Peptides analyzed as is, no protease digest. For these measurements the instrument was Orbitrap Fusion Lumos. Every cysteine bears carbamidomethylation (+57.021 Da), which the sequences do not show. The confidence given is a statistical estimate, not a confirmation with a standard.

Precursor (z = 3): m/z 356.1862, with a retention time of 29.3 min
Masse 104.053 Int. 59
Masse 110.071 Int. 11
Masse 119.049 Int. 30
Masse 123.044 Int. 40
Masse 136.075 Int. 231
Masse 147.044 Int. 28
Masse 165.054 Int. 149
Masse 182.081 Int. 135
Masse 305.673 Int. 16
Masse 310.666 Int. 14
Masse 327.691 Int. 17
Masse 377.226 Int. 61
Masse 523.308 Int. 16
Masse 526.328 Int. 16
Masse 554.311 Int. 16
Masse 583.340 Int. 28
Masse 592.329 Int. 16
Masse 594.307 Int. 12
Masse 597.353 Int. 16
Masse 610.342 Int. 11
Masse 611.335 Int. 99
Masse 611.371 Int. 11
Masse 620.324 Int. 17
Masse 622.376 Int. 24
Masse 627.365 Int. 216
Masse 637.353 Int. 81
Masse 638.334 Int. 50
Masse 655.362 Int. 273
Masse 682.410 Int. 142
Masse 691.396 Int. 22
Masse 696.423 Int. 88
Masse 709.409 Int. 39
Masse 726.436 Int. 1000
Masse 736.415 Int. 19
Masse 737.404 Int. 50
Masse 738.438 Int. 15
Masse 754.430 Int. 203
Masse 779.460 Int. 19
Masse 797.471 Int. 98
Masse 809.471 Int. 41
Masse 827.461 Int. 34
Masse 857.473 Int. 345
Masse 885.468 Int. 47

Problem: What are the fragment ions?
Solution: 182.08 = y1; 554.31 = b5; 655.36 = b6; 754.43 = b7; 885.47 = b8; 637.35 = b6-18; 638.33 = b6-17; 736.42 = b7-18; 737.40 = b7-17; 627.37 = a6; 726.44 = a7; 857.47 = a8; 104.05 = immonium M; 136.08 = immonium Y

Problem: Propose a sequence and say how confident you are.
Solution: SPRRGTVMY
Conf.: 98%
Next best: none

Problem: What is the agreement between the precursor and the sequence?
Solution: The calculated m/z equals 356.1869; accordingly, the error equals -2.0 ppm.

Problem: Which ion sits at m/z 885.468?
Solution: m/z 885.468 represents b8, namely the first 8 residues (SPRRGTVM), charge 1+.